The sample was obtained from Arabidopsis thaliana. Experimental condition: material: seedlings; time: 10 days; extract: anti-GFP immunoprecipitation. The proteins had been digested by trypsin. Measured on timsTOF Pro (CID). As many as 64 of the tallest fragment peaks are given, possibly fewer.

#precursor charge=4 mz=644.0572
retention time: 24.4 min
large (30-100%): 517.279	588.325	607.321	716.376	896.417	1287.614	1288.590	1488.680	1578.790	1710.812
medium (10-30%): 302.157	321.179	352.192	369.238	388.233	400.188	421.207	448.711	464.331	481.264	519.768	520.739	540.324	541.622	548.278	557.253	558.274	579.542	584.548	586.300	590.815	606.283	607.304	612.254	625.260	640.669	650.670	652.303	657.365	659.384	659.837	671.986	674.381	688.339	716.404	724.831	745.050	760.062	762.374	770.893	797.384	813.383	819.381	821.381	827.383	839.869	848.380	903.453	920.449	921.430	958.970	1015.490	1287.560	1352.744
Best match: TLHQAGC(+57.02)AGVAC(+57.02)KGNQGFGAAEAAAR (0.90)
Modified residues: carbamidomethylation on C7 and carbamidomethylation on C12
Precursor error: -1.0 ppm
Explained intensity: 34%
Bonds covered: 9 of 25
Fragment assignments:
y7-H2O²⁺	321.179
y4	388.233
b9²⁺	448.711
y5	517.279
y6	588.325
y8	716.376
b8-H2O	821.381
b16²⁺	827.383
b9	896.417
y19²⁺	903.453
y10	920.449
y16	1578.790
b17	1710.812